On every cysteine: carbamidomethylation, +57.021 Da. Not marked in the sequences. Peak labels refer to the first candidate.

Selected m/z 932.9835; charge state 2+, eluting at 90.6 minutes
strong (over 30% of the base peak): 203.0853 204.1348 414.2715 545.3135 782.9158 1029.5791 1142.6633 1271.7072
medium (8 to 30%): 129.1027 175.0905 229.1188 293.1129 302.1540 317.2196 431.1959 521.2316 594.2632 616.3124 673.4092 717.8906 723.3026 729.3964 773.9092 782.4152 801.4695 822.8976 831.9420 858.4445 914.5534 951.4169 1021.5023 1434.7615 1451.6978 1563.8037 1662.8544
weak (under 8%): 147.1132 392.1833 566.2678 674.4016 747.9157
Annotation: 147.1132 y1 | 204.1348 y2 | 317.2196 y3 | 414.2715 y4 | 545.3135 y5 | 673.4092 y6 | 801.4695 y7 | 914.5534 y8 | 1029.5791 y9 | 1142.6633 y10 | 1271.7072 y11 | 1434.7615 y12 | 717.8906 y12(2+) | 1563.8037 y13 | 782.4152 y13(2+) | 831.9420 y14(2+) | 203.0853 b2 | 302.1540 b3 | 431.1959 b4 | 594.2632 b5 | 723.3026 b6 | 951.4169 b8 | 1451.6978 b12 | 129.1027 y1-18 | 822.8976 b14-17(2+) | 175.0905 a2 | 566.2678 a5 | 229.1188 internal-VE | 293.1129 internal-EY | 392.1833 internal-VEY
Potential peptides:
#1 AMVEYEIDLQKMPLGK, probability 99%
Monoisotopic mass: 1863.9474 Da
Explained intensity: 85%
Protein's organism: Homo sapiens
Residues the ladder does not order: A1-M2

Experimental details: Origin (species): Homo sapiens. The protease here was trypsin. Note that fragmentation was by HCD.